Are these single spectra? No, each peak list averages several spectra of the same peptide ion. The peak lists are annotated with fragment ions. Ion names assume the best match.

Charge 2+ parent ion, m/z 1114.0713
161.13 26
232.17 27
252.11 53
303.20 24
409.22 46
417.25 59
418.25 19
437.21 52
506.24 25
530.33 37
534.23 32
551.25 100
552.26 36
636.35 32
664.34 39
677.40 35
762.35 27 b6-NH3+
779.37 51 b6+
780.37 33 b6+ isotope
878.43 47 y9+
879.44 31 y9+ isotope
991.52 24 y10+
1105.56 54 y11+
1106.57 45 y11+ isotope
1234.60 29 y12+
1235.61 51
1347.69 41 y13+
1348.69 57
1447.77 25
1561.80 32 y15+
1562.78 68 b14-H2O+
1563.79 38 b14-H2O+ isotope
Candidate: IDWNHITLENISSGSSLNVK
P(correct): 90%
Mods: none | Molecular formula: C97H155N27O33 | Calculated mass: 2226.1281 Da | Share of listed intensity explained: 40% | Backbone bonds with an ion: 7 of 19 | Stretches of unproven order: I1-H5, S12-K20

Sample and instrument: The sample comes from Homo sapiens. Fragmented by HCD. Low-resolution MS/MS; allow 0.5 m/z on fragment masses.